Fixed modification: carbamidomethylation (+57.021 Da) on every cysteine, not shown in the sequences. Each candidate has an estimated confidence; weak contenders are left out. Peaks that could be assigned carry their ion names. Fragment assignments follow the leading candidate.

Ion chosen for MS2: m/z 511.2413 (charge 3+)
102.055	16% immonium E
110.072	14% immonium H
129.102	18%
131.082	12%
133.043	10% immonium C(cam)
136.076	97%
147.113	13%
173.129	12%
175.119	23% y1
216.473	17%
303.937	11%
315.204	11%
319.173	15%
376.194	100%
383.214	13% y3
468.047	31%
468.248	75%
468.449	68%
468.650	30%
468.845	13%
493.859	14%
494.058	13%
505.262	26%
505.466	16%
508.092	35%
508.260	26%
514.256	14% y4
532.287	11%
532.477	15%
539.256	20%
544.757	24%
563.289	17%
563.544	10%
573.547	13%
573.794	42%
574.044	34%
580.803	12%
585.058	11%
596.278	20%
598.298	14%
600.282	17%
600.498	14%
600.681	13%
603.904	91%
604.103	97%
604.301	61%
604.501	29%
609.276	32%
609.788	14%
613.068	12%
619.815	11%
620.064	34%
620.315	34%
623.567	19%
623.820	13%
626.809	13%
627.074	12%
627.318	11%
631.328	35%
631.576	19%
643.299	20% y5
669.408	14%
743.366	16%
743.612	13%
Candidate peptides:
  RQLTCTEEMAHR: 75%
Neutral mass: 1530.702 Da

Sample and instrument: Organism: Mus musculus. Sample conditions: genotype: wild type; health: healthy. The peptides come from proteins digested with trypsin. Data were collected with HCD fragmentation on Q Exactive HF-X.